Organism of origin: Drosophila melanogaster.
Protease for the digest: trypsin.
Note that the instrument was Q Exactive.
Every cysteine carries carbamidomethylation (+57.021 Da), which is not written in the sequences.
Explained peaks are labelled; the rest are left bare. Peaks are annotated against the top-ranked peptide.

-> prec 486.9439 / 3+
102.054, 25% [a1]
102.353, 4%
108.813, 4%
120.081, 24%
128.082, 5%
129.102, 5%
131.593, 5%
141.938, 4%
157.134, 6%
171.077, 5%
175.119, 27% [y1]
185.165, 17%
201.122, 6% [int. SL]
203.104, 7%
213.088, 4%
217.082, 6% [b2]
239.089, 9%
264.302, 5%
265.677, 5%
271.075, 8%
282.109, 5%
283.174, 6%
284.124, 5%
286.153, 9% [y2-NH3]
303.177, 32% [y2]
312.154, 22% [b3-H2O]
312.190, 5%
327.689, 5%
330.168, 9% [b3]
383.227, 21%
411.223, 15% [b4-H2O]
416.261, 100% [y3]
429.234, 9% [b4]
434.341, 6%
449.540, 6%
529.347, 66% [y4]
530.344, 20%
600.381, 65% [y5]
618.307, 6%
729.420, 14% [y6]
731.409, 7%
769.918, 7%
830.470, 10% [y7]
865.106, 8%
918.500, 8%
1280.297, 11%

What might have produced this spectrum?
ESLVISTEAILQR (confidence 0.99)

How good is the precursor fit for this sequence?
Expected m/z 486.9436; deviation +0.6 ppm.

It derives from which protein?
Dynein axonemal heavy chain 2 (kl-2, Q5LJP0), residues 2972 to 2984; it is shared, with other genes numbering 1.

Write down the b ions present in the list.
b2, b3 and b4.

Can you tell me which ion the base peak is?
For m/z 416.261, the assignment is y3: the last 3 residues (LQR), charge 1+.